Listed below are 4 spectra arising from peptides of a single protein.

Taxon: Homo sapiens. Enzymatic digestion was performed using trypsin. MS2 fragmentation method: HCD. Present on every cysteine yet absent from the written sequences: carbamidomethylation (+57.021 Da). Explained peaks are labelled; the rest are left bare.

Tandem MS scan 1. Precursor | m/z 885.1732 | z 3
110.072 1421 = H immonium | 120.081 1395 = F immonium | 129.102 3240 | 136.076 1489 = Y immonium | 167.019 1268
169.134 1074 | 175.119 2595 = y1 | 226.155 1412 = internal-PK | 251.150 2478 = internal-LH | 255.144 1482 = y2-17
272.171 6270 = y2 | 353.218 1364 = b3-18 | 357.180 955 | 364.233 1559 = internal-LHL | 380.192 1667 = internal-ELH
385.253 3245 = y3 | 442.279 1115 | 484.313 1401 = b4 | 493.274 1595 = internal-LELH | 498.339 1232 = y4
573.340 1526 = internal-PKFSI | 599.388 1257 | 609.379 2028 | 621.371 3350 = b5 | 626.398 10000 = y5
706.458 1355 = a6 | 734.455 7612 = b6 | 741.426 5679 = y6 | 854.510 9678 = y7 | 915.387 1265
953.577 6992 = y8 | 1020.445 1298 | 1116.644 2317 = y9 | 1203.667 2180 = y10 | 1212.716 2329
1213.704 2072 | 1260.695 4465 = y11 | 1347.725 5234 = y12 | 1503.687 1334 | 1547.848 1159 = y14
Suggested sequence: KLELHLPKFSISGSYVLDQILPR
Chance of being right: 0.99

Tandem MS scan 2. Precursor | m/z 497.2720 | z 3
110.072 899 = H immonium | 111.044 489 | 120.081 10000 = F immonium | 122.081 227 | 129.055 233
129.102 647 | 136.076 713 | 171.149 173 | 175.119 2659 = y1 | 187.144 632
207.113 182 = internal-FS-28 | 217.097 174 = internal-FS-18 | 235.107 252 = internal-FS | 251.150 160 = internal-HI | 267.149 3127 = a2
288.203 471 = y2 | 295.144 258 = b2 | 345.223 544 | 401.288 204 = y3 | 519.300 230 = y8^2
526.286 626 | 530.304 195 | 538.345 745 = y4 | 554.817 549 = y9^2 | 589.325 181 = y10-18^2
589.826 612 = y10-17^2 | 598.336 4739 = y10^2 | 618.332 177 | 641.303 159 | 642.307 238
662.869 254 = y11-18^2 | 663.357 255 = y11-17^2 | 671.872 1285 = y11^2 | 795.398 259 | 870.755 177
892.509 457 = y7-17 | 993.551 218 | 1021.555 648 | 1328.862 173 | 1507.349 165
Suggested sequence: FFSAQTNRHILR
Chance of being right: 0.99

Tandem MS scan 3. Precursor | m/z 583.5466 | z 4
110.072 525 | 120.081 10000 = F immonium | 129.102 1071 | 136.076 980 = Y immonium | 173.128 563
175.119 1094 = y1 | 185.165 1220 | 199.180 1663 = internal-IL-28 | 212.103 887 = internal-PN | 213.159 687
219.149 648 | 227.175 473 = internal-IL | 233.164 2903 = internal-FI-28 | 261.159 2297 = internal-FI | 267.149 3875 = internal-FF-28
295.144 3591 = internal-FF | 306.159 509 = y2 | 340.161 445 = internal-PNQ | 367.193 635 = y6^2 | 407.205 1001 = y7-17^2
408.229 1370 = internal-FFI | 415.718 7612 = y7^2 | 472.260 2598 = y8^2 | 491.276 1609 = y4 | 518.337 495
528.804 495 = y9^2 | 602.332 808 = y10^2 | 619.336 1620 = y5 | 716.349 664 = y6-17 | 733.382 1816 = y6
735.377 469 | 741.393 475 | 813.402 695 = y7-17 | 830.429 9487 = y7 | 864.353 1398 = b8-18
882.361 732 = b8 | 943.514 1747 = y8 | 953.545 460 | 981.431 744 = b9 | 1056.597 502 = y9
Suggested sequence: MDYKGDATVFFILPNQGKMR
Chance of being right: 0.99

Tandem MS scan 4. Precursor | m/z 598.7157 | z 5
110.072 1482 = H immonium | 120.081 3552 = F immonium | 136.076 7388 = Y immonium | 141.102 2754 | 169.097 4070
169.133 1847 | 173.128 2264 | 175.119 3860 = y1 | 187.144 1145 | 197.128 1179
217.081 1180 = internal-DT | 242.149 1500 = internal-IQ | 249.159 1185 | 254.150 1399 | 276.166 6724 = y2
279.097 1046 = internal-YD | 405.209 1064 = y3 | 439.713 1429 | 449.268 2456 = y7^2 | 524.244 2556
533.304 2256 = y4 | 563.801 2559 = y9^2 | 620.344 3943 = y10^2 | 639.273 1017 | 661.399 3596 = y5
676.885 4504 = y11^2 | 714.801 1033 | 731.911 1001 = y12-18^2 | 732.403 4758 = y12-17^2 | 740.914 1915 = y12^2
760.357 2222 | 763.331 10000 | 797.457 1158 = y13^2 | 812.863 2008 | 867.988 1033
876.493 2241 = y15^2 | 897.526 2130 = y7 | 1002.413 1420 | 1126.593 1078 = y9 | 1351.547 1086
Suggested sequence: LFHTNFYDTVGTIQLINDHVKKETR
Chance of being right: 0.99

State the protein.
Kallistatin (SERPINA4, P29622).

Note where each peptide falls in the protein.
LFHTNFYDTVGTIQLINDHVKKETR (167-191), MDYKGDATVFFILPNQGKMR (268-287), KLELHLPKFSISGSYVLDQILPR (313-335), FFSAQTNRHILR (387-398).

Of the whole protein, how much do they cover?
80 of 427 residues, which is 19%.